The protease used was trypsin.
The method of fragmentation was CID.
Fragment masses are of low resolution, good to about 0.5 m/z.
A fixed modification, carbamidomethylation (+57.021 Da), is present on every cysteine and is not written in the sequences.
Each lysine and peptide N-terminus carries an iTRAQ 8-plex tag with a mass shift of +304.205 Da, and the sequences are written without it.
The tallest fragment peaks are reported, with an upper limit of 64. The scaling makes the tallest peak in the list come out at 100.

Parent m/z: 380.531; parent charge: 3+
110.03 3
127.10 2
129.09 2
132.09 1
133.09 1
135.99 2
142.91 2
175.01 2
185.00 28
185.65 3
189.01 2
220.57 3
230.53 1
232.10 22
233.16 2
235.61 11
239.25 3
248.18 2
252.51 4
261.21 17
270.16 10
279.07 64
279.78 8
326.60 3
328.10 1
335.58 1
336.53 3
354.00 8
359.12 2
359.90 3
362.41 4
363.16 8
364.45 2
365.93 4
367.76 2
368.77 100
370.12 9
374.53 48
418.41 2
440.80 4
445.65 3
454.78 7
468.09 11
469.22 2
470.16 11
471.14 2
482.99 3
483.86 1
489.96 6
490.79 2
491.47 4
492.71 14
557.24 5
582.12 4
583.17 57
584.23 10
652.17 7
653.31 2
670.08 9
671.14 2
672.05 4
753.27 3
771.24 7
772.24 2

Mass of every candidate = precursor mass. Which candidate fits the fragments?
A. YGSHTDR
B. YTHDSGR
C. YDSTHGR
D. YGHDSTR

Answer: C
Ion matches (b and y): 5 for A, 8 for B, 16 for C and 7 for D.

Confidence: 99%
Fragment matches: 368.77 -> y3+, 279.07 -> y5++, 583.17 -> b2+, 374.53 -> parent-H2O+++, 185.00 -> y3++, 232.10 -> y2+, 235.61 -> y4++, 470.16 -> y4+, 468.09 -> b1+, 584.23 -> b2+ 13C, 270.16 -> y5-H2O++, 670.08 -> b3+, 652.17 -> b3-H2O+, 771.24 -> b4+, 454.78 -> b5++, 557.24 -> y5+, 672.05 -> y6+, 753.27 -> b4-H2O+, 336.53 -> y6++, 110.03 -> H immonium, 772.24 -> b4+ 13C, 471.14 -> y4+ 13C, 175.01 -> y1+, 653.31 -> b3-H2O+ 13C, 469.22 -> b1+ 13C, 671.14 -> b3+ 13C